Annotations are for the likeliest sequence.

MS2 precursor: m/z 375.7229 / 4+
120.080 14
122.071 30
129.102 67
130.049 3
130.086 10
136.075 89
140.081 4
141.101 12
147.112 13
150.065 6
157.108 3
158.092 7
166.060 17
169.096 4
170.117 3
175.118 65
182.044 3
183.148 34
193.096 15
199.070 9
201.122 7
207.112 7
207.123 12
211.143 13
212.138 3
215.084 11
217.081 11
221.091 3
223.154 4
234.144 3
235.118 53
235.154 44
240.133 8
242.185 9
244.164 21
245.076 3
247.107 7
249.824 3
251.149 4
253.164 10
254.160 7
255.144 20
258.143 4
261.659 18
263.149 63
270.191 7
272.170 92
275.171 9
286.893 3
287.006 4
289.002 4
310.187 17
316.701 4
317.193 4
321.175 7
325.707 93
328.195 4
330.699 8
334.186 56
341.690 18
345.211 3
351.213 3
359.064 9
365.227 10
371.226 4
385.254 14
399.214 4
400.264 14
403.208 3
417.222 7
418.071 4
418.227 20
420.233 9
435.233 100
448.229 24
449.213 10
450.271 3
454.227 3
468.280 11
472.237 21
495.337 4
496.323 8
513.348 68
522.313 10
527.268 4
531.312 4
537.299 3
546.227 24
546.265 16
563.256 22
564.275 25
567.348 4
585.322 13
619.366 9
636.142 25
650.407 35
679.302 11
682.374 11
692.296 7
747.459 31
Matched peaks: y1 +K at 147.112 | y2 +P at 244.164 | y3 +R at 400.264 | y4 +L at 513.348 | y5 +H at 650.407 | y5^2 at 325.707 | y6 +P at 747.459 | y6^3 at 249.824 | b2 +AP at 169.096 | y1-H2O at 129.102 | y1-NH3 at 130.086 | y4-H2O at 495.337 | y4-NH3 at 496.323 | y5-NH3^2 at 317.193 | b8-NH3^2 at 417.222 | a2 at 141.101
Candidate peptides:
1. APLKEVDPHLRPK (0.99)
PTMs: none; Mass error: +0.3 ppm; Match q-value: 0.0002; Taxon: Saccharomyces cerevisiae; Stretches of unproven order: A1-P2, L3-D7

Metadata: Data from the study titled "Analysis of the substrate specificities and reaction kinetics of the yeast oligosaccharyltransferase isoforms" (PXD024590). The origin of the sample is Saccharomyces cerevisiae. The study compares the two isoforms of the yeast oligosaccharyltransferase complex, containing either Ost3p or Ost6p, purified from engineered strains that express only one isoform. Mass spectrometry of the purified complexes measured glycosylation site occupancy (after EndoH treatment) and site-specific glycan profiles on the complex glycoproteins Stt3p, Wbp1p and Ost1p. Kinetic assays with synthetic peptides and lipid-linked oligosaccharides were done separately by UPLC. Conditions of this sample: strain: BY4742 derivative; material: purified oligosaccharyltransferase complex; genotype: OST3 complex only (ost6 deletion, OST3 overexpression, OST4-1D4 tag); extract: tryptic peptides, EndoH deglycosylated. Enzymatic digestion was performed using trypsin. The spectra come from Q Exactive, and fragmentation was by HCD.